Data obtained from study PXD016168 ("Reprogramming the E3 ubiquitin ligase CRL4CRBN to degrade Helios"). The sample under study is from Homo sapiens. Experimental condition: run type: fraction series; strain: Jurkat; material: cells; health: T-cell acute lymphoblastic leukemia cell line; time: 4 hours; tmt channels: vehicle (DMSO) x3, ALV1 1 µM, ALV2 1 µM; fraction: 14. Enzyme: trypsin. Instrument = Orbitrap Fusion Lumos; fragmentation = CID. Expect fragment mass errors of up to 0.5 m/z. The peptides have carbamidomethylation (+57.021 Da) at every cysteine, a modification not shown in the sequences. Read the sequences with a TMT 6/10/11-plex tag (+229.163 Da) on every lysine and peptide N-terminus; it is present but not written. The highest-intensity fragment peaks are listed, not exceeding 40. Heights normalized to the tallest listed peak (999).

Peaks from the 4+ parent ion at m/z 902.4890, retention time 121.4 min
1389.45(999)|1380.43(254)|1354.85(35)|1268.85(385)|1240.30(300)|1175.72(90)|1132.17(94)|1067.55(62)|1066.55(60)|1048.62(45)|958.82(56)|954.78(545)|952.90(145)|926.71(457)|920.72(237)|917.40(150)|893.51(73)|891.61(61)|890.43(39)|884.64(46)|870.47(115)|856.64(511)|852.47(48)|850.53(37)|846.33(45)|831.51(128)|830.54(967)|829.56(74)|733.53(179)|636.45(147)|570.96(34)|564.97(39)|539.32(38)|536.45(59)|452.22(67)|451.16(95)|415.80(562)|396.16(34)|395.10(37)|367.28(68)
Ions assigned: 539.32 -> y2 | 636.45 -> y3 | 733.53 -> y4 | 830.54 -> y5 | 415.80 -> y5++ | 917.40 -> y6 | 536.45 -> y8++ | 564.97 -> y9++ | 367.28 -> b1 | 570.96 -> b8++ | 1354.85 -> b10 | 856.64 -> b11++ | 954.78 -> b13++ | 1067.55 -> b15++ | 1132.17 -> b16++ | 1240.30 -> b18++ | 1268.85 -> b19++ | 1389.45 -> b22++ | 926.71 -> b22+++ | 1380.43 -> b22-H2O++ | 1175.72 -> b17++ or y18-H2O++ | 831.51 -> y5 M+1
Sequences that fit: {"HTEAPLYVVDKPVPEESEGPGSPPPYK": "99%"}
Chemical formula: C157[13C]12H259N34[15N]3O49; Calculated monoisotopic mass: 3605.9226 Da; Precursor mass error: +1.2 ppm; Share of listed intensity explained: 82%; Cleavages seen: 14 of 26; Protein match: Inactive tyrosine-protein kinase 7 (PTK7, Q13308); Organism: Homo sapiens; Observed mass: 3605.927 Da; Order taken from the database: T2-V8, V9-D10, P12-V13, P14-E15, S17-E18, P20-G21, Y26-K27